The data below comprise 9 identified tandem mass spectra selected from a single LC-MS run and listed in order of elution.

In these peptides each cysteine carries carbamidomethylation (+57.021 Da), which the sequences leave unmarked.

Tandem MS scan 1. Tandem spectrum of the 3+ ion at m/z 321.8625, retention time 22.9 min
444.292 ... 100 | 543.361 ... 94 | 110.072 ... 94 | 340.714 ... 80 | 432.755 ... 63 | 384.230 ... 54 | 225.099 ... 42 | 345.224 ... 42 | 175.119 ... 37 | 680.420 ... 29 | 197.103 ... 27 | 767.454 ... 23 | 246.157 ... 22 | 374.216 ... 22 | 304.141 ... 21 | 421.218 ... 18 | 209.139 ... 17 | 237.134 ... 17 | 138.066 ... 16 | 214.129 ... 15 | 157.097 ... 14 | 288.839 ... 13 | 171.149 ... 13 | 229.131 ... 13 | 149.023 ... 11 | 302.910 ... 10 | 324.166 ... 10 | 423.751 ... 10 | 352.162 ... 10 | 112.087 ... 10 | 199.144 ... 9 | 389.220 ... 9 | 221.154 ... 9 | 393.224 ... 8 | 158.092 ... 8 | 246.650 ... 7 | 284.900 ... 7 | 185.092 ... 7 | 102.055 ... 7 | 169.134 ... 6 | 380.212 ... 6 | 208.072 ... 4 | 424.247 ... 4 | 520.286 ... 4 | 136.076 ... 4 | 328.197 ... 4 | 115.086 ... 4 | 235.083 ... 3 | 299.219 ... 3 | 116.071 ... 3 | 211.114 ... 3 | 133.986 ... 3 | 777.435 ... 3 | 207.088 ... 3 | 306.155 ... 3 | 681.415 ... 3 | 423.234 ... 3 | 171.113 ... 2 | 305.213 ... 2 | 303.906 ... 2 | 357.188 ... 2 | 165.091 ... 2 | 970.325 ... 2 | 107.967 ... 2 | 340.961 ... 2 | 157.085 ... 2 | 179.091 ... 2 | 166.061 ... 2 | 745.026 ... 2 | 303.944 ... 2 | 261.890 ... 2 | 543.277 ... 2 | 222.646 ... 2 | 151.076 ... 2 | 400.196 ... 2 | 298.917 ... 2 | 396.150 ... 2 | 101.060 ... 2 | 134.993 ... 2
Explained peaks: [(175.12, "y1 +R"), (246.16, "y2 +A"), (345.22, "y3 +V"), (444.29, "y4 +V"), (543.36, "y5 +V"), (680.42, "y6 +H"), (340.71, "y6^2"), (767.45, "y7 +S"), (384.23, "y7^2"), (432.76, "y8^2 +P"), (288.84, "y8^3"), (421.22, "b4"), (211.11, "b4^2"), (520.29, "b5 +V"), (158.09, "y1-17"), (229.13, "y2-17"), (328.20, "y3-17"), (423.75, "y8-18^2"), (424.25, "y8-17^2"), (169.13, "a2"), (393.22, "a4"), (157.10, "int PS-28"), (171.11, "int VA"), (171.15, "int VV-28"), (185.09, "int PS"), (197.10, "int SH-28"), (199.14, "int VV"), (207.09, "int SH-18"), (209.14, "int HV-28"), (225.10, "int SH"), (237.13, "int HV"), (306.16, "int SHV-18"), (324.17, "int SHV"), (423.23, "int SHVV"), (110.07, "Imm-H"), (112.09, "Imm-R-17")]
Plausible peptides:
  VPSHVVVAR (0.99)
Precursor mass error: -0.5 ppm
Bond coverage: 8 of 8
Stretches of unproven order: none

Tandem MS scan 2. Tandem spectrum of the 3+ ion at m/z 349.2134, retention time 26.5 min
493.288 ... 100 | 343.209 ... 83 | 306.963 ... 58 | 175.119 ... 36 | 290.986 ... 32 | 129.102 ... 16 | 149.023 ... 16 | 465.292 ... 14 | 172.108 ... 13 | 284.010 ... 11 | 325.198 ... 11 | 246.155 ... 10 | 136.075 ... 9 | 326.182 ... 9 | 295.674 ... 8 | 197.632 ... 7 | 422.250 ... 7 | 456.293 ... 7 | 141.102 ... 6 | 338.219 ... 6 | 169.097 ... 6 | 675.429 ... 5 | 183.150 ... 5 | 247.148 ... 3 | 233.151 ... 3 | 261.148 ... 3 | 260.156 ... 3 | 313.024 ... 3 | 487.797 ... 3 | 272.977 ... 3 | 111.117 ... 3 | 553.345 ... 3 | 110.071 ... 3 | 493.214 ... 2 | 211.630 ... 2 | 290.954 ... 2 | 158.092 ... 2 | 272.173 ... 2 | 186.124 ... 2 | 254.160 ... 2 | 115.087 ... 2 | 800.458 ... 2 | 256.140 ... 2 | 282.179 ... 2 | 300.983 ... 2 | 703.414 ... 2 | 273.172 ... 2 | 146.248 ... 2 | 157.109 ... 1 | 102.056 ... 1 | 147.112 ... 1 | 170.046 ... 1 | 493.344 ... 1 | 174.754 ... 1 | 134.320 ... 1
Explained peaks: [(175.12, "y1 +R"), (246.16, "y2 +A"), (343.21, "y3 +P"), (172.11, "y3^2"), (456.29, "y4 +L"), (553.35, "y5 +P"), (487.80, "y9^2"), (169.10, "b2 +AP"), (325.20, "b3 +R"), (422.25, "b4 +P"), (211.63, "b4^2"), (493.29, "b5 +A"), (247.15, "b5^2"), (295.67, "b6^2 +P"), (157.11, "y1-18"), (158.09, "y1-17"), (326.18, "y3-17"), (141.10, "a2"), (465.29, "a5"), (254.16, "int PR"), (282.18, "int APL")]
Plausible peptides:
  APRPAPLPAR (0.99)
Precursor mass error: -0.8 ppm
Bond coverage: 9 of 9
Stretches of unproven order: none

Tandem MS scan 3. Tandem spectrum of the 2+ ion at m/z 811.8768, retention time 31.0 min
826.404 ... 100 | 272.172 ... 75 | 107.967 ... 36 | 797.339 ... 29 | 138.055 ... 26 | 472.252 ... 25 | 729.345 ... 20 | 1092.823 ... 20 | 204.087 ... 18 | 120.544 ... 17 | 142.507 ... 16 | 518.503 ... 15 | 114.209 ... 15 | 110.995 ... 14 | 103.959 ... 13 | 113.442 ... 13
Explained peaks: [(272.17, "y2 +PR"), (472.25, "y4 +AE"), (729.35, "y7 +AAD"), (826.40, "y8 +P"), (797.34, "b7")]
Plausible peptides:
  SVTDQEHPAADAEPR (0.90)
Precursor mass error: +3.6 ppm
Bond coverage: 4 of 14
Stretches of unproven order: S1-H7, A9-D11, A12-E13, P14-R15

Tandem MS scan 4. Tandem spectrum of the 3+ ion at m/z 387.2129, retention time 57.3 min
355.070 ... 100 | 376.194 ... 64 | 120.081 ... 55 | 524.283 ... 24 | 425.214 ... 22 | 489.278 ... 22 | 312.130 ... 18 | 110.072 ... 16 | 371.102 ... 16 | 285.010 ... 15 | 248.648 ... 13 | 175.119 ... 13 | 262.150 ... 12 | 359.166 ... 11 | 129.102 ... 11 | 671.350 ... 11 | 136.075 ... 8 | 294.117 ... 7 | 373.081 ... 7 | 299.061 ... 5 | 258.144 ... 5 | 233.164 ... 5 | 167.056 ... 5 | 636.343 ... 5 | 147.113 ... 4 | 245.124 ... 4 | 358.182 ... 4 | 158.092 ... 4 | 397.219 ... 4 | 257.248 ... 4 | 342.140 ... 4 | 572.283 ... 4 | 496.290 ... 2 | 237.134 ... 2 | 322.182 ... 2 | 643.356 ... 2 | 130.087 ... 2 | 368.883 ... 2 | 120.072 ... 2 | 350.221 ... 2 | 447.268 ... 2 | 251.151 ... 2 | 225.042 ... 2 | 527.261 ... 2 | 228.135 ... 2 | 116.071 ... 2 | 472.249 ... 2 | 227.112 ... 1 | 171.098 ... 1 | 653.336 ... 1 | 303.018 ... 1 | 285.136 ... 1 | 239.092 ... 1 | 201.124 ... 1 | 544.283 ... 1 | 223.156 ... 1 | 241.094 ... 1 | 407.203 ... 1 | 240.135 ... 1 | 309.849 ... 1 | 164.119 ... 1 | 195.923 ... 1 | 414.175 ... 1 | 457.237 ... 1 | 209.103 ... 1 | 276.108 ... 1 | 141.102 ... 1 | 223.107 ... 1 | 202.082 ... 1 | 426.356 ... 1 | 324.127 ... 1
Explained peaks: [(175.12, "y1 +R"), (262.15, "y2 +S"), (376.19, "y3 +N"), (489.28, "y4 +I"), (636.34, "y5 +F"), (312.13, "b3 +SSH"), (425.21, "b4 +L"), (524.28, "b5 +V"), (671.35, "b6 +F"), (158.09, "y1-17"), (245.12, "y2-17"), (358.18, "y3-18"), (359.17, "y3-17"), (472.25, "y4-17"), (294.12, "b3-18"), (407.20, "b4-18"), (653.34, "b6-18"), (397.22, "a4"), (496.29, "a5"), (643.36, "a6"), (202.08, "int NS"), (223.16, "int HL-28"), (228.14, "int IN"), (251.15, "int HL"), (350.22, "int HLV"), (110.07, "Imm-H"), (120.08, "Imm-F")]
Plausible peptides:
  SSHLVFINSR (0.99)
Precursor mass error: +2.0 ppm
Bond coverage: 7 of 9
Stretches of unproven order: S1-H3

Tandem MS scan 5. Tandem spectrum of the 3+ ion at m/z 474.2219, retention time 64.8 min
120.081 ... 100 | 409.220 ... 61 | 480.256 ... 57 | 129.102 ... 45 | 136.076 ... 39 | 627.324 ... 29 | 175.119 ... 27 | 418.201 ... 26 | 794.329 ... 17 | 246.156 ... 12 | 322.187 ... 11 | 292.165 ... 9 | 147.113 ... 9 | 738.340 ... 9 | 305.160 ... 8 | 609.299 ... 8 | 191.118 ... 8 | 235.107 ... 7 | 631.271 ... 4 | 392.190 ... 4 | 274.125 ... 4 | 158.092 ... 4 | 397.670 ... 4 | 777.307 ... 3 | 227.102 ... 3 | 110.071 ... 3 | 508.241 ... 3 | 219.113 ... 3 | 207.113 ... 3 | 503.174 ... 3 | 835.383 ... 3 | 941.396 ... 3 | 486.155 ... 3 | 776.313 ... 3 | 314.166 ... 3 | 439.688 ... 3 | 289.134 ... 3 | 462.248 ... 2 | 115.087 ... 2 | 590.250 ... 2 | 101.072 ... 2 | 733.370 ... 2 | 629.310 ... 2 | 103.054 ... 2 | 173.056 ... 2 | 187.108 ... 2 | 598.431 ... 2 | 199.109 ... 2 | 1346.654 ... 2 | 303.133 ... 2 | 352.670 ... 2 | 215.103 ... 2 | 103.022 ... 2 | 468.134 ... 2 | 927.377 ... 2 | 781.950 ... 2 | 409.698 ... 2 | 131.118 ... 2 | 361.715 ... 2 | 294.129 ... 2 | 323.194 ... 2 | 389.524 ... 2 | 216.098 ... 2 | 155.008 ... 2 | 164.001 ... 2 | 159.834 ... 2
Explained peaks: [(175.12, "y1 +R"), (322.19, "y2 +F"), (409.22, "y3 +S"), (480.26, "y4 +A"), (627.32, "y5 +F"), (314.17, "y5^2"), (292.17, "b2 +YK"), (508.24, "b4 +TD"), (794.33, "b7 +NGD"), (397.67, "b7^2"), (941.40, "b8 +F"), (158.09, "y1-17"), (305.16, "y2-17"), (392.19, "y3-17"), (462.25, "y4-18"), (303.13, "b5-17^2"), (776.31, "b7-18"), (777.31, "b7-17"), (173.06, "int GD"), (191.12, "int FA-28"), (207.11, "int SF-28"), (219.11, "int FA"), (235.11, "int SF"), (120.08, "Imm-F"), (136.08, "Imm-Y")]
Plausible peptides:
  YKTDNGDFASFR (0.95)
Precursor mass error: +1.4 ppm
Bond coverage: 7 of 11
Stretches of unproven order: Y1-K2, T3-D4, N5-D7

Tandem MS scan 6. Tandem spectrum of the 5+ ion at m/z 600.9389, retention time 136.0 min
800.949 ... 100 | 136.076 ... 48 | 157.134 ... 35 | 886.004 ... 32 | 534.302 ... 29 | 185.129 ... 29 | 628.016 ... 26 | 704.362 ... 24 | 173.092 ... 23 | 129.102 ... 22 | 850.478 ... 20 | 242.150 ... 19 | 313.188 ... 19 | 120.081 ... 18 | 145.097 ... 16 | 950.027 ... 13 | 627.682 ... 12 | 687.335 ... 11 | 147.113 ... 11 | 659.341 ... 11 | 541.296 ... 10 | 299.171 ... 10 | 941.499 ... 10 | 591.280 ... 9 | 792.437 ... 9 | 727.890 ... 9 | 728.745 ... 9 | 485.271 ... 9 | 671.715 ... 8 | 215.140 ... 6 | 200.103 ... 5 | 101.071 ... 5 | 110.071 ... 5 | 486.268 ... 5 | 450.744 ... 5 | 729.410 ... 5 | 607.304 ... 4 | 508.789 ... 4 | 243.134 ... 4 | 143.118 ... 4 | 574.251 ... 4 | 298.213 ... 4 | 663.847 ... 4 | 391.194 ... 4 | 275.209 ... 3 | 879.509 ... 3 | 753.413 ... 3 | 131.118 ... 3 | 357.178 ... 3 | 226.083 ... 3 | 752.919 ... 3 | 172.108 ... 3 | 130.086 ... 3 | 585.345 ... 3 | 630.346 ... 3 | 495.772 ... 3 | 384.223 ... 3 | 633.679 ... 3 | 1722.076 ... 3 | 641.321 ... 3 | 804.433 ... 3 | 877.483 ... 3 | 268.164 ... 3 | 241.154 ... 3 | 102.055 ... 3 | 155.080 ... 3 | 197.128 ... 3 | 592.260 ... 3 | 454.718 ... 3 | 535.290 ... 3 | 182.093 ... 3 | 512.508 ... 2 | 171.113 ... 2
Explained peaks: [(147.11, "y1 +K"), (275.21, "y2 +K"), (879.51, "y7"), (508.79, "y8^2 +H"), (800.95, "y13^2"), (534.30, "y13^3"), (850.48, "y14^2 +V"), (886.00, "y15^2 +A"), (950.03, "y16^2 +Q"), (633.68, "y16^3"), (728.75, "y19^3 +TAL"), (185.13, "b2 +LA"), (298.21, "b3 +L"), (541.30, "b5 +EN"), (704.36, "b6 +Y"), (129.10, "y1-18"), (130.09, "y1-17"), (792.44, "y13-17^2"), (877.48, "y15-17^2"), (687.34, "b6-17"), (157.13, "a2"), (143.12, "int AV-28"), (145.10, "int TA-28"), (155.08, "int TA-18"), (171.11, "int AV"), (172.11, "int QA-28"), (173.09, "int TA"), (197.13, "int VP"), (200.10, "int QA"), (215.14, "int IT"), (242.15, "int LQ"), (243.13, "int LE"), (268.16, "int AVP"), (299.17, "int QAV"), (313.19, "int ALQ"), (357.18, "int LEN"), (384.22, "int ALQA"), (101.07, "Imm-Q"), (102.06, "Imm-E"), (110.07, "Imm-H"), (120.08, "Imm-F"), (136.08, "Imm-Y")]
Plausible peptides:
  LALENYITALQAVPPRPHHVFNMLKK (0.99)
Precursor mass error: +1.7 ppm
Bond coverage: 13 of 25
Stretches of unproven order: L1-A2, E4-N5, T8-L10, P14-H18, V20-L24

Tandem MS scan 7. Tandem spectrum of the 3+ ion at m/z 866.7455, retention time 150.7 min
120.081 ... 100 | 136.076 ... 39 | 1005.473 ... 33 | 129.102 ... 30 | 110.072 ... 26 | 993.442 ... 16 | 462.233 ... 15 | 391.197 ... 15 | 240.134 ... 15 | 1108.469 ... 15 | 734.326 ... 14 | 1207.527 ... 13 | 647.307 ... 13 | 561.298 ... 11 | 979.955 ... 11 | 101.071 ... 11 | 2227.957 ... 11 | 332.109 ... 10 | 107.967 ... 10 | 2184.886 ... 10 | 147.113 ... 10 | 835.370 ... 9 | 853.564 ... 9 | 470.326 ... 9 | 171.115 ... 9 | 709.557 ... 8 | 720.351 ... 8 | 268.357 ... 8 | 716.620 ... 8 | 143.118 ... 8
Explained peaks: [(147.11, "y1 +K"), (647.31, "y7"), (734.33, "y8 +S"), (835.37, "y9 +T"), (993.44, "y11 +GT"), (1108.47, "y12 +D"), (1207.53, "y13 +V"), (391.20, "b3 +VYQ"), (462.23, "b4 +A"), (561.30, "b5 +V"), (1005.47, "b9"), (129.10, "y1-18"), (240.13, "int PAA"), (332.11, "int TDD"), (101.07, "Imm-Q"), (120.08, "Imm-F"), (136.08, "Imm-Y")]
Plausible peptides:
  VYQAVTDDLPAAFVDGTTSGGDGDVK (0.90)
Precursor mass error: +0.5 ppm
Bond coverage: 11 of 25
Stretches of unproven order: V1-Q3, T6-L9, P10-F13, G16-T17, G20-V25

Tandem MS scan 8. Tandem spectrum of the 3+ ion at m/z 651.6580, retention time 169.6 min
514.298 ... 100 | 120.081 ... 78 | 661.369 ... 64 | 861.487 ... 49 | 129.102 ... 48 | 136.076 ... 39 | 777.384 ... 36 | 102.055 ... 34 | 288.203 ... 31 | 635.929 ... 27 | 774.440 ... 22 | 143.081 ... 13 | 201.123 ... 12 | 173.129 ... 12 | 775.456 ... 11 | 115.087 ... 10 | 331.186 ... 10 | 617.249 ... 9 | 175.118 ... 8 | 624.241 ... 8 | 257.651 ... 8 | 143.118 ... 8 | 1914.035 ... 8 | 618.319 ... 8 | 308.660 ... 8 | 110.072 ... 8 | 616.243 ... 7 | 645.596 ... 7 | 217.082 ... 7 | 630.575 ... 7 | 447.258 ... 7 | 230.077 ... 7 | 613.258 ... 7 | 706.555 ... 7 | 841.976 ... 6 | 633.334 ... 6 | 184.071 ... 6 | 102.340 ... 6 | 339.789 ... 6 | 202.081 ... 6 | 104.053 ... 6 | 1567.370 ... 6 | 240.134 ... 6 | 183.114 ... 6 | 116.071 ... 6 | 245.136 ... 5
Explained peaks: [(175.12, "y1 +R"), (288.20, "y2 +L"), (514.30, "y4 +PE"), (257.65, "y4^2"), (661.37, "y5 +F"), (331.19, "y5^2"), (861.49, "y7 +SL"), (143.08, "b2 +AA"), (115.09, "a2"), (173.13, "int IS-28"), (183.11, "int IS-18"), (201.12, "int IS"), (217.08, "int SE"), (102.06, "Imm-E"), (120.08, "Imm-F")]
Plausible peptides:
  AASEFESAEGISLFPELR (0.90)
Precursor mass error: -0.3 ppm
Bond coverage: 6 of 17
Stretches of unproven order: S3-I11, S12-L13, P15-E16

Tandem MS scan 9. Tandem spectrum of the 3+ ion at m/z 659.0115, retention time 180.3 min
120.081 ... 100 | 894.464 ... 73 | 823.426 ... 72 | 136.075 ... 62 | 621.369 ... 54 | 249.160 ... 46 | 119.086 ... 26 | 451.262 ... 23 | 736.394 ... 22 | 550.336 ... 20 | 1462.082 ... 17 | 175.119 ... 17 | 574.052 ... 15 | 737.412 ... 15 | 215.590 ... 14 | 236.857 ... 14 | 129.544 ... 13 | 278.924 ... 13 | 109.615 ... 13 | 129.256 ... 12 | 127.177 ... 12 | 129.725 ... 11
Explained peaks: [(175.12, "y1 +R"), (451.26, "y3 +IY"), (550.34, "y4 +V"), (621.37, "y5 +A"), (736.39, "y6 +D"), (823.43, "y7 +S"), (894.46, "y8 +A"), (249.16, "a2"), (120.08, "Imm-F"), (136.08, "Imm-Y")]
Plausible peptides:
  LYSATVADFLASDAVIYR (0.90)
Precursor mass error: +1.4 ppm
Bond coverage: 7 of 17
Stretches of unproven order: L1-L10, I16-Y17

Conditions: In terms of species, the sample is from Mus musculus. The study explores proteome changes in the cerebrospinal fluid of APPPS1 transgenic mice, a model of β-amyloidosis, across age and disease. The aim is to relate cerebrospinal fluid protein changes to disease-state microglia signatures. Sample details: material: cerebrospinal fluid; time: adult. Proteolytic enzyme: trypsin. The mass spectrometer used was Q Exactive, with HCD as the fragmentation method.